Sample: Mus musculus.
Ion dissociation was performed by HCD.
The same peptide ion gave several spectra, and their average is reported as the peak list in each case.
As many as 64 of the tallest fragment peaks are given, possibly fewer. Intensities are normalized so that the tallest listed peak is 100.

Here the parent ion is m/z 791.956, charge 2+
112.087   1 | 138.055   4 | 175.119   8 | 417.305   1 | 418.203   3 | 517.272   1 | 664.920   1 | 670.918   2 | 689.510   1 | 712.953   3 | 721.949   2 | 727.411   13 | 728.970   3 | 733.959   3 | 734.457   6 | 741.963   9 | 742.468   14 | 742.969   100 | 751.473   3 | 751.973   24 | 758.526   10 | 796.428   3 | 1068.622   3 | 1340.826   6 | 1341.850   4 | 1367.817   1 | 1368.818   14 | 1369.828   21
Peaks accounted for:
ion	m/z
y1+	175.119
y3+	418.203
y4+	517.272
y6+	727.411
b1+	417.305
b2+	689.510
y7-H3PO4+	796.428
y8-H3PO4+	1068.622
b3-H3PO4+	758.526
p-H3PO4++	742.969
immonium R-NH3	112.087
Candidates:
1. [iTRAQ4plex]-K[iTRAQ4plex]K[iTRAQ4plex]S[Phospho]PIVNER: 99%
Modifications: an iTRAQ 4-plex tag on the N-terminus, an iTRAQ 4-plex tag on K1, an iTRAQ 4-plex tag on K2 and phosphorylation on S3
Elemental formula: C58[13C]9H120N18[15N]3O20P
Calculated monoisotopic mass: 1581.8969 Da
Explained intensity: 55%
Source protein: Serine/threonine-protein kinase PRP4 homolog (Prp4k, Q61136)
Protein positions: 276-284